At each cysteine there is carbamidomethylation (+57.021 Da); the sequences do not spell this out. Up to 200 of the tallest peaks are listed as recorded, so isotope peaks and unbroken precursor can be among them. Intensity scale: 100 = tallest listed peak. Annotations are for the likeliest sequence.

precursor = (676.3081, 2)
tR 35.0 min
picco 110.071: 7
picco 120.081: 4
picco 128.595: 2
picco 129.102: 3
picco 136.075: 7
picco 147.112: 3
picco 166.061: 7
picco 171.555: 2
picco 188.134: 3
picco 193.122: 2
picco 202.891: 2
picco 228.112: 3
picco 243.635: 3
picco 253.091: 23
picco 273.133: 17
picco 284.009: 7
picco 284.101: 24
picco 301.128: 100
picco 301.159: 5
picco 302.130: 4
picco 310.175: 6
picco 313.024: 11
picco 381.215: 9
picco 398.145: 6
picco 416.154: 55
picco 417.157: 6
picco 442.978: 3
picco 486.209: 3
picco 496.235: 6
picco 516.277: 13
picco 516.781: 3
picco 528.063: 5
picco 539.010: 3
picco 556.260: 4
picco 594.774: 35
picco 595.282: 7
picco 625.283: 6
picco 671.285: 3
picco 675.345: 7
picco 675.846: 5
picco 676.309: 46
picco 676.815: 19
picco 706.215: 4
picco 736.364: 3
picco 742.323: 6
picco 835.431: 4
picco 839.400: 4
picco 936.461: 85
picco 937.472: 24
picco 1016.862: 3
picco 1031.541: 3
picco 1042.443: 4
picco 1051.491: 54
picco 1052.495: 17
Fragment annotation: 110.071 H immonium | 129.102 y1-H2O | 136.075 Y immonium | 147.112 y1 | 253.091 internal-HD | 273.133 a2 | 301.128 b2 | 302.130 b2 M+1 | 310.175 y2 | 381.215 y3 | 398.145 b3-H2O | 416.154 b3 | 417.157 b3 M+1 | 486.209 b8++ | 496.235 y4 | 556.260 internal-PTIED | 594.774 y10++ | 625.283 y5 | 676.309 p++ | 676.815 p++ M+1 | 839.400 y7 | 936.461 y8 | 937.472 y8 M+1 | 1042.443 b9 | 1051.491 y9 | 1052.495 y9 M+1
Interpretation: YHDPTIEDAYK (0.99)
Modifications: none; Formula: C61H86N14O21; Calculated mass: 1350.6092 Da; Mass error: -5.6 ppm; Intensity explained: 79%; Backbone bonds with an ion: 9 of 10; Species: Homo sapiens; Order not fixed by the main ion series: T5-I6

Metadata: The sample was taken from Homo sapiens. Peptides were fragmented with HCD.